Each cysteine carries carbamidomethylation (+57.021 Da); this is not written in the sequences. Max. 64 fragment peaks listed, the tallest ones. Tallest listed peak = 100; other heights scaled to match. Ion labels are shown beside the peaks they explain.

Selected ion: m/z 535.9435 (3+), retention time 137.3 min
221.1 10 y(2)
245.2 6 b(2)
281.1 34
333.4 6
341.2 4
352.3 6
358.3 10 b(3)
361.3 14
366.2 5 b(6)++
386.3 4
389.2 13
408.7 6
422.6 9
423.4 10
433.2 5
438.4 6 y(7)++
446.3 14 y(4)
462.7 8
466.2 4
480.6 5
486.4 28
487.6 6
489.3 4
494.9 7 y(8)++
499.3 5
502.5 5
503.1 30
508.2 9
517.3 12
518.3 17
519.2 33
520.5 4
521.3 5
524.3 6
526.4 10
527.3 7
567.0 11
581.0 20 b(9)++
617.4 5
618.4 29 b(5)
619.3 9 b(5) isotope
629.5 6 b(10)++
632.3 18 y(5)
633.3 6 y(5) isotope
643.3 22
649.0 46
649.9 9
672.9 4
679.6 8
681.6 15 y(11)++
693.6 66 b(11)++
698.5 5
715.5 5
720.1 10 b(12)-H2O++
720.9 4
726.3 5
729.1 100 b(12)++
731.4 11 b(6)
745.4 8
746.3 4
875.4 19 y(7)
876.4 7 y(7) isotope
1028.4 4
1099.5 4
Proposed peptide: MIIPYIDKWPQAM
Conf.: 0.99
PTMs: none
Calculated mass: 1604.8095 Da
Matched intensity: 45%
Bond coverage: 9 of 12
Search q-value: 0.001

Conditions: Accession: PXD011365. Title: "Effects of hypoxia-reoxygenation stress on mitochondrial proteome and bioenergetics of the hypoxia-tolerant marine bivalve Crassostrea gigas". Sample organism: Magallana gigas. The sample: material: gill mitochondria; extract: phosphoprotein-enriched mitochondrial proteins. The digesting enzyme was trypsin. The method of fragmentation was CID. Fragment masses are of low resolution, good to about 0.5 m/z.